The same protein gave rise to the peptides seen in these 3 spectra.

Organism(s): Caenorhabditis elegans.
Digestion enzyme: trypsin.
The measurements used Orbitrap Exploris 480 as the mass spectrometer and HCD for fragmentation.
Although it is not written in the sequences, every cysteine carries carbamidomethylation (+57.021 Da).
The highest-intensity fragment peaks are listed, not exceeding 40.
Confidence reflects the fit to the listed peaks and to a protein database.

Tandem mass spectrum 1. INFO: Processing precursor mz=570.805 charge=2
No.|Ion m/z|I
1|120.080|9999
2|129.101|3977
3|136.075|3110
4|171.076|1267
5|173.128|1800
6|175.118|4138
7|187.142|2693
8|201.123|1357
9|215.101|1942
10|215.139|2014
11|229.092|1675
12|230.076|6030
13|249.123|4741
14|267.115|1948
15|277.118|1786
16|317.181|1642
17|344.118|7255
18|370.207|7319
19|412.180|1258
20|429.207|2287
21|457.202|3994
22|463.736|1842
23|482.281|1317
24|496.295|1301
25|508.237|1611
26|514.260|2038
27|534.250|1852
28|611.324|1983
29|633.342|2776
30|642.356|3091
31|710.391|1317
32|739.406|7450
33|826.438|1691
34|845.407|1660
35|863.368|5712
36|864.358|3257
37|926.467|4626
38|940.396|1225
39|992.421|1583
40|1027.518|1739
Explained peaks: 175.118 [y1 +R] | 482.281 [y4 +HLG] | 611.324 [y5 +E] | 710.391 [y6 +V] | 926.467 [y8 +SE] | 463.736 [y8++] | 1027.518 [y9 +T] | 514.260 [y9++] | 215.139 [b2 +IT] | 187.142 [a2]
Rank 1: ITSEVEHLGR [almost certain]

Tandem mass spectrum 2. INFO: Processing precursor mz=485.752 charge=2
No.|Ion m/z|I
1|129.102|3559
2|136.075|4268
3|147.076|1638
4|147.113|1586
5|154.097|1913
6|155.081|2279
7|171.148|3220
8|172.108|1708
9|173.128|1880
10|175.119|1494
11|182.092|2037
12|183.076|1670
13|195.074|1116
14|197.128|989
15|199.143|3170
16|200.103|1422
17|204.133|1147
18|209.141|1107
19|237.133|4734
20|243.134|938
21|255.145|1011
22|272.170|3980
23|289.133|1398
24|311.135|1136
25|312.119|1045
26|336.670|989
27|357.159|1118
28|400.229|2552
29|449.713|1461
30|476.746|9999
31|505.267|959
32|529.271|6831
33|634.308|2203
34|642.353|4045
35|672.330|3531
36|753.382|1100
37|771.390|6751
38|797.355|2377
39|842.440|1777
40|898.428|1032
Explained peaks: 175.119 [y1 +R] | 272.170 [y2 +P] | 400.229 [y3 +Q] | 529.271 [y4 +E] | 642.353 [y5 +L] | 771.390 [y6 +E] | 842.440 [y7 +A] | 200.103 [b2 +QA] | 255.145 [y2-NH3] | 753.382 [y6-H2O] | 182.092 [b2-H2O] | 183.076 [b2-NH3] | 311.135 [b3-H2O] | 312.119 [b3-NH3] | 172.108 [a2] | 476.746 [precursor-H2O++] | 243.134 [internal-EL]
Rank 1: QAELEQPR [almost certain]

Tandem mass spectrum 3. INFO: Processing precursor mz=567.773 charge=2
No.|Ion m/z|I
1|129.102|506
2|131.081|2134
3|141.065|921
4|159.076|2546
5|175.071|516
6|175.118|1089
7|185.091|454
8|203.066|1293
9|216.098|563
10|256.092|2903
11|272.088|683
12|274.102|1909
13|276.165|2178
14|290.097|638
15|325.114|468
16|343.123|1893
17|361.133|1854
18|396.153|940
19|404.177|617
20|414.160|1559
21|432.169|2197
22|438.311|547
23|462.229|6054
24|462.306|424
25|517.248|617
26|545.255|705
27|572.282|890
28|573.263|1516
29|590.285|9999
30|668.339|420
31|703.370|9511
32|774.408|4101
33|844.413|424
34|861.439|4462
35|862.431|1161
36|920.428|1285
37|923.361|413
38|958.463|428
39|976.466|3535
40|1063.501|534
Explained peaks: 175.118 [y1 +R] | 276.165 [y2 +T] | 462.229 [y4 +GE] | 590.285 [y5 +Q] | 703.370 [y6 +I] | 774.408 [y7 +A] | 861.439 [y8 +S] | 976.466 [y9 +D] | 1063.501 [y10 +S] | 159.076 [b2 +AS] | 274.102 [b3 +D] | 361.133 [b4 +S] | 432.169 [b5 +A] | 545.255 [b6 +I] | 572.282 [y5-H2O] | 573.263 [y5-NH3] | 844.413 [y8-NH3] | 958.463 [y9-H2O] | 141.065 [b2-H2O] | 256.092 [b3-H2O] | 343.123 [b4-H2O] | 414.160 [b5-H2O] | 131.081 [a2] | 404.177 [a5] | 175.071 [internal-SD-CO] | 203.066 [internal-SD] | 272.088 [internal-SDS-H2O] | 290.097 [internal-SDS]
Rank 1: ASDSAIQGETR [almost certain]

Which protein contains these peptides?
Acyl-CoA dehydrogenase family member 11 (acdh-11, Q9XWZ2).

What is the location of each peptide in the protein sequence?
ITSEVEHLGR (79-88), QAELEQPR (89-96), ASDSAIQGETR (527-537).

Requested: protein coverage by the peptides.
29 of 617 residues, which is 5%.